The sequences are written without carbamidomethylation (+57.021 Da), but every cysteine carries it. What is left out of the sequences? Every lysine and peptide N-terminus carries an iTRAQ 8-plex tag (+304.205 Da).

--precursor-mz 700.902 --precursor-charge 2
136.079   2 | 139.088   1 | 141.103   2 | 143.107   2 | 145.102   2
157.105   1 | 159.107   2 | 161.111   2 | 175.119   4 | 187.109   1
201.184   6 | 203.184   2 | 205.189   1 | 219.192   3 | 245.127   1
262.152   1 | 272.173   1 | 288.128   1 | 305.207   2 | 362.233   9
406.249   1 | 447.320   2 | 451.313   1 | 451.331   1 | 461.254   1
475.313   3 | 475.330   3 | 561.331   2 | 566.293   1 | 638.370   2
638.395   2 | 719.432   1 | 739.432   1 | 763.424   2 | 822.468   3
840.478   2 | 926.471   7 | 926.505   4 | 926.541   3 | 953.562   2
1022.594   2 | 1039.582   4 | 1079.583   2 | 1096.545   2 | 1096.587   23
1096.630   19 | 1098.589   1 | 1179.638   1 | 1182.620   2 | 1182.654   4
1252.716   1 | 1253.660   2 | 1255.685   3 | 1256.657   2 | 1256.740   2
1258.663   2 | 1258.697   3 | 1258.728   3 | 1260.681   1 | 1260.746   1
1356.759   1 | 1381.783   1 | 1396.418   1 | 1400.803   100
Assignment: GIYTTLSVSR
Probability: 0.99
Modifications: only the fixed ones | Intensity explained: 52% | Backbone bonds with an ion: 8 of 9 | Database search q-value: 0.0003 | Precursor neutral mass: 1399.789 Da
Assigned peaks: 175.12: y1, 245.13: y2-NH3, 262.15: y2, 362.23: b1, 447.32: a2, 475.31: b2, 561.33: y5, 739.43: b4, 763.42: y7, 822.47: b5-H2O, 840.48: b5, 926.51: y8, 953.56: b6, 1022.59: b7-H2O, 1039.58: y9, 1400.80: prec

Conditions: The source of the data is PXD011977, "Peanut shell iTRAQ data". The sample was prepared from Arachis hypogaea. Experimental condition: run type: fraction series; material: shell; extract: high-pH reversed-phase peptide fraction; itraq channels: mixed treatment conditions. Peptides were produced with trypsin as the protease. Measured on TripleTOF 5600.